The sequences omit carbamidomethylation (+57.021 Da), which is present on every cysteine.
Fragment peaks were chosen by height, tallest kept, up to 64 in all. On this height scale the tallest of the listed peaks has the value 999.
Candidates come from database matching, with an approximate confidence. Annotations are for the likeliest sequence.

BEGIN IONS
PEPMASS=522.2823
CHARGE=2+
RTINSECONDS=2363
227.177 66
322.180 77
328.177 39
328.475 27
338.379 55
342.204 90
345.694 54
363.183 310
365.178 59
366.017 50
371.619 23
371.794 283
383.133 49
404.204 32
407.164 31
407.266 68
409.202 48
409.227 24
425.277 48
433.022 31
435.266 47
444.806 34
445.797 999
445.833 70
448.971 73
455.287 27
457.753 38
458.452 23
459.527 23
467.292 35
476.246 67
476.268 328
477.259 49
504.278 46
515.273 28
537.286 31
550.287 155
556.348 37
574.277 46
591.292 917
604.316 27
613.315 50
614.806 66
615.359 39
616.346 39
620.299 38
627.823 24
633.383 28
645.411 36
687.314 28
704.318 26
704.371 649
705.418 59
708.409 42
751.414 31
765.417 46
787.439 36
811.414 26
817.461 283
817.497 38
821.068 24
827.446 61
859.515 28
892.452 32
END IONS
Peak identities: 363.183 is y3, 476.268 is y4, 591.292 is y5, 704.371 is y6, 817.461 is y7, 409.227 is y7^2, 457.753 is y8^2, 322.180 is b3-18, 435.266 is b4-18, 550.287 is b5-18, 227.177 is int(LL), 342.204 is int(LLD), 455.287 is int(LLDL)
Assignment: EPLLDLGMR
Chance of being right: 0.99
Other contenders: none close
PTMs: none; Formula: C45H78N12O14S; Precursor mass error: +1.8 ppm; Explained intensity: 48%; Precursor neutral mass: 1042.550 Da

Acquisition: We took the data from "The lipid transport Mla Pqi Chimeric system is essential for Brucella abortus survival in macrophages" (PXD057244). Material from Brucella abortus was analysed. Experimental condition: material: cell lysate; extract: Strep-tag affinity pull-down of MpcA (MagStrep XT beads). The proteins had been digested by trypsin. For these measurements the instrument was timsTOF Pro.